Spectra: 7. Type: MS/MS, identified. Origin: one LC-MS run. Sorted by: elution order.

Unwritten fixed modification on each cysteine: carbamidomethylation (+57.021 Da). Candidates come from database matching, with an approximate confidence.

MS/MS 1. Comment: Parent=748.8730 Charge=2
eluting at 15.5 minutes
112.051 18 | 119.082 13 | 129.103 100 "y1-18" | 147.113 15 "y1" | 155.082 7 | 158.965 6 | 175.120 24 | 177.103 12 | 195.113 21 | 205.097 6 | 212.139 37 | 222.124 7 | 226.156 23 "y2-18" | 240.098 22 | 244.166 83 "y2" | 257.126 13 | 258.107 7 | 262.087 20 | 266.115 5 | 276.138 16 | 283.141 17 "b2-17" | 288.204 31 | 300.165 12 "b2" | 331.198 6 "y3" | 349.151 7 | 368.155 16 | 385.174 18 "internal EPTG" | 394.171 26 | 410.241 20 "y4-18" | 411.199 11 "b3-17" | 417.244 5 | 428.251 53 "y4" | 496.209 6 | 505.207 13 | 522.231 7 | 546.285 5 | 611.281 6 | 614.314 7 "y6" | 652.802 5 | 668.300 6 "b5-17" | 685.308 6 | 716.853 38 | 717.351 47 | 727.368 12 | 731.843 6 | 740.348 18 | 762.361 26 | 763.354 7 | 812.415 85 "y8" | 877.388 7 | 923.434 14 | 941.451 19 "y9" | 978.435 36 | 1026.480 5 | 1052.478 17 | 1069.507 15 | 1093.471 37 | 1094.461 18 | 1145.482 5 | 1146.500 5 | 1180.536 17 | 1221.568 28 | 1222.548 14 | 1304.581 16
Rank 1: [Carbamyl]-KQQQEPTGEPSPK - 0.98
PTMs: carbamylation on the N-terminus | Molecular formula: C62H101N19O24 | Precursor error: +3.2 ppm | Cleavages seen: 8 of 12 | Organism: Homo sapiens | Residues whose order the peaks leave open: K1-Q2, P6-T7, G8-E9

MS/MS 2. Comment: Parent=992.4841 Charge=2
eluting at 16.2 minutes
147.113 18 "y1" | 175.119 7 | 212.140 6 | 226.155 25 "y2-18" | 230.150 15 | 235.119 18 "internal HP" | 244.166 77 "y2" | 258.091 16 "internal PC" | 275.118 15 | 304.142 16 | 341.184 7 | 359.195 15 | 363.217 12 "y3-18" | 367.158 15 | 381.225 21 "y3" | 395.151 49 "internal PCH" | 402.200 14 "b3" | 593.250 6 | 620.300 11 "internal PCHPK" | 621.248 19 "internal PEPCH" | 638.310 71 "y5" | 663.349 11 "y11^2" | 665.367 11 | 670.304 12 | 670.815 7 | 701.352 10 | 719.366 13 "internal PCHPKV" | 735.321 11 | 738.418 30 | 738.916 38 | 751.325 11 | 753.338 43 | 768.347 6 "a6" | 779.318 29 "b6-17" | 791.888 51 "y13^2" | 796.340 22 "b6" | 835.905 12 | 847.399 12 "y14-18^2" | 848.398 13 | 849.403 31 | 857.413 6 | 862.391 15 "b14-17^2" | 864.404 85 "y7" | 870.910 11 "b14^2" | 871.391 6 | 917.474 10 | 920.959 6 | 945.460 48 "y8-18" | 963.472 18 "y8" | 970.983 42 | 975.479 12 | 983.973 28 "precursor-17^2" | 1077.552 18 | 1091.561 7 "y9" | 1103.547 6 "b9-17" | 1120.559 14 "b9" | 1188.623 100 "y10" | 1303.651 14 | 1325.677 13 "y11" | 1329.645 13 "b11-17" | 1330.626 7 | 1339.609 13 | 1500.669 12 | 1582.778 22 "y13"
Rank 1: [Carbamyl]-TKEPCHPKVPEPCHPK - 0.99
PTMs: carbamylation on the N-terminus | Molecular formula: C85H134N26O25S2 | Precursor error: +4.1 ppm | Cleavages seen: 10 of 15 | Residues whose order the peaks leave open: T1-E3, P4-C5, P10-E11, P12-C13

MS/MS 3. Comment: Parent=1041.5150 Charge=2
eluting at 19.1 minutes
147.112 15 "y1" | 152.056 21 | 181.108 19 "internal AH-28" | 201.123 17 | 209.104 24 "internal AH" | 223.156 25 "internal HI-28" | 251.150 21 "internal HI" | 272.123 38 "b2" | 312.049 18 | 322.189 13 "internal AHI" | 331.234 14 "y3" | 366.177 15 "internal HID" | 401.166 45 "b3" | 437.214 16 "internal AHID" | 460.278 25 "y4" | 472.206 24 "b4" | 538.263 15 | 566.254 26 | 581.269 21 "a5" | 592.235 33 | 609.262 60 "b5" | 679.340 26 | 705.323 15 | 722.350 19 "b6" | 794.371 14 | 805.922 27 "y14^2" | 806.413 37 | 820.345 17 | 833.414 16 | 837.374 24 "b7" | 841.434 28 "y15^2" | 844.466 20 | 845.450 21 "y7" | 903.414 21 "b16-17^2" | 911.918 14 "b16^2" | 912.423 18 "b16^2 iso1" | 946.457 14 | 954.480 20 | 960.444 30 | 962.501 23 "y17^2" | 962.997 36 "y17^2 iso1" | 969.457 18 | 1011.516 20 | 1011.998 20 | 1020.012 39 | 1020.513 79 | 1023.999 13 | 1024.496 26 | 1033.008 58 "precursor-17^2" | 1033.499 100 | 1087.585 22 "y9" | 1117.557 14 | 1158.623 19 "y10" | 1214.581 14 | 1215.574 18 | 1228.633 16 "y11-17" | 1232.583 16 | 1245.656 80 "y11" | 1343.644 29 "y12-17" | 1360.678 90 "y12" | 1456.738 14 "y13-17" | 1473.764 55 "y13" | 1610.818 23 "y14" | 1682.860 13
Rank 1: [Carbamyl]-DLEAHIDSANKNRDEAIK - 0.99
PTMs: carbamylation on the N-terminus | Molecular formula: C85H140N28O33 | Precursor error: +0.8 ppm | Cleavages seen: 14 of 17 | Organism: Homo sapiens | Residues whose order the peaks leave open: N10-K11, N12-D14

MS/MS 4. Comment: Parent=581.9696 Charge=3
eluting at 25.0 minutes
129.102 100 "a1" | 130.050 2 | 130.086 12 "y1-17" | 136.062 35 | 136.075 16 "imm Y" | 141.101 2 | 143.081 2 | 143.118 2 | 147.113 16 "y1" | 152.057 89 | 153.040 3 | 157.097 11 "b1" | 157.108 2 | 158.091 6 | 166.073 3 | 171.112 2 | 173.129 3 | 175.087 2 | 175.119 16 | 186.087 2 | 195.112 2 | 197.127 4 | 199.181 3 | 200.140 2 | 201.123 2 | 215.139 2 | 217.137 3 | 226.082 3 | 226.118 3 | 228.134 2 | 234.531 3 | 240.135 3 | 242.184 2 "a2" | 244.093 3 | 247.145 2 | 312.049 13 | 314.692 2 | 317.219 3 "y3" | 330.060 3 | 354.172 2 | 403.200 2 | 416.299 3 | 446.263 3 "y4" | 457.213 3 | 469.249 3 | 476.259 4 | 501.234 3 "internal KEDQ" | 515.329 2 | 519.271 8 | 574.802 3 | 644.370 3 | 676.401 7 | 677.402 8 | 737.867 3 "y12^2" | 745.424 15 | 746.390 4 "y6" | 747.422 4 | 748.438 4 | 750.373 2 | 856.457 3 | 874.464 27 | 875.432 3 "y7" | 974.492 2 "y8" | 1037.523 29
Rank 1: [Carbamyl]-LIKEDQVEYHEGLK - 0.99
PTMs: carbamylation on the N-terminus | Molecular formula: C77H122N20O26 | Precursor error: +1.8 ppm | Cleavages seen: 8 of 13 | Organism: Homo sapiens | Residues whose order the peaks leave open: K3-Q6, Y9-H10, G12-L13

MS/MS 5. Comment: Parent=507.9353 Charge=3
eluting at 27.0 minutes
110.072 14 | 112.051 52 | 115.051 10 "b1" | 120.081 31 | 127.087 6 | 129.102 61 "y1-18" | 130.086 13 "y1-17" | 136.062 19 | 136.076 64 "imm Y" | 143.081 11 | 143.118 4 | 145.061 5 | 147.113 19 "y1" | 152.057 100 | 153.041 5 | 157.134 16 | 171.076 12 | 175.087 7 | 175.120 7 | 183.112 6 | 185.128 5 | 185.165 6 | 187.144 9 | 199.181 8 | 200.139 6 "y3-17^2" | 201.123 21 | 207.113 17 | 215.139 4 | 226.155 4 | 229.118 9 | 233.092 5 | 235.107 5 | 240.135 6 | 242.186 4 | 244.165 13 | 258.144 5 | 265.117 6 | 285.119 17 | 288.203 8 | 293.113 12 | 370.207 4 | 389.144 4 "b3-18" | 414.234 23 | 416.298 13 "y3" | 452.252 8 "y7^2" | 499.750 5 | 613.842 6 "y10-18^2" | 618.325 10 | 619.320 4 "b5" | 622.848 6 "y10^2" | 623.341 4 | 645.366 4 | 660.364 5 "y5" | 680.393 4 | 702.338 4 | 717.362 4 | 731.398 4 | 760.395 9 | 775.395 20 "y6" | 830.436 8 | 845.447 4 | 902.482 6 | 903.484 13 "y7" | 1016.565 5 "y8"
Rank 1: [Carbamyl]-AYEVLKDEDLRK - 0.99
PTMs: carbamylation on the N-terminus | Molecular formula: C66H108N18O23 | Precursor error: +0.4 ppm | Cleavages seen: 8 of 11 | Organism: Homo sapiens | Residues whose order the peaks leave open: E3-V4, E8-D9, L10-R11

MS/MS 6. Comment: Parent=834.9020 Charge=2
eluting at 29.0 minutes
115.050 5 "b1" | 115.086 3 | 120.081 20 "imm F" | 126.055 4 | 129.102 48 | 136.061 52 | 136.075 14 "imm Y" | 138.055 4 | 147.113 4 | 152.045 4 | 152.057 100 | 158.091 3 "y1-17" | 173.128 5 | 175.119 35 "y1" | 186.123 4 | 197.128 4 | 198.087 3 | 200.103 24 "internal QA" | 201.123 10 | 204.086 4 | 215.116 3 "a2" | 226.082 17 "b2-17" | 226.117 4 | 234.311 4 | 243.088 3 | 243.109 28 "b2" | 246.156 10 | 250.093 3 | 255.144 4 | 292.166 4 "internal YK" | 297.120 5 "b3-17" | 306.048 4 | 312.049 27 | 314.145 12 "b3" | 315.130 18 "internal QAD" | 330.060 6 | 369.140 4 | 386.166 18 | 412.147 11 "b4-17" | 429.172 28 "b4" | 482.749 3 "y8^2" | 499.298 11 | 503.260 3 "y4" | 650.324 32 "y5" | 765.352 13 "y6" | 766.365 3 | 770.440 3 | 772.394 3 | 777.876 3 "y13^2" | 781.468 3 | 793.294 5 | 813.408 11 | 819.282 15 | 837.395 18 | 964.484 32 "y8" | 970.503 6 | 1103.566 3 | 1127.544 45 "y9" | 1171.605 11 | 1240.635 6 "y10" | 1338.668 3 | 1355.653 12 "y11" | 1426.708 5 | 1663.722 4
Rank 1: [Carbamyl]-AQADIYKADFQAER - 0.99
PTMs: carbamylation on the N-terminus | Molecular formula: C72H109N21O25 | Precursor error: -0.5 ppm | Cleavages seen: 10 of 13 | Organism: Homo sapiens | Residues whose order the peaks leave open: K7-A8, Q11-E13

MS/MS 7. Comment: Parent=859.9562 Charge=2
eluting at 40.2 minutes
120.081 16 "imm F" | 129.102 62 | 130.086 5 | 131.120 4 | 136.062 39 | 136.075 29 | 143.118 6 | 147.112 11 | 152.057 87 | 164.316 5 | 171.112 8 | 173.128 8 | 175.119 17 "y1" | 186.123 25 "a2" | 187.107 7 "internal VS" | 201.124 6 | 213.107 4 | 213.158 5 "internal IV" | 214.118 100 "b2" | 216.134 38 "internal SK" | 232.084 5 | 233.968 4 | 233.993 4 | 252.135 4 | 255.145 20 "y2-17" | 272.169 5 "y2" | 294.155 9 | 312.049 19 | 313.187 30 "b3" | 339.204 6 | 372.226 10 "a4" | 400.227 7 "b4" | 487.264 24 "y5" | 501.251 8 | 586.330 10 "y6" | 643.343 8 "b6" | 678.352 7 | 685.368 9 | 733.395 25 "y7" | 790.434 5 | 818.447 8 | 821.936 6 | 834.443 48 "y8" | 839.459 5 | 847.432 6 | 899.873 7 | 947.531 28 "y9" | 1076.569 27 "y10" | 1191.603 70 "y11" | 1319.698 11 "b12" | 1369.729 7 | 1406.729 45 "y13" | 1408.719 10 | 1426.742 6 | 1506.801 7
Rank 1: [Carbamyl]-GIVSKDEITFVSGAPR - 0.99
PTMs: carbamylation on the N-terminus | Molecular formula: C75H123N21O25 | Precursor error: -1.2 ppm | Cleavages seen: 13 of 15 | Organism: Homo sapiens | Residues whose order the peaks leave open: G1-I2, G13-A14

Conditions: In terms of species, the sample is from Homo sapiens. Peptides were produced with trypsin as the protease. Fragmentation mode: HCD.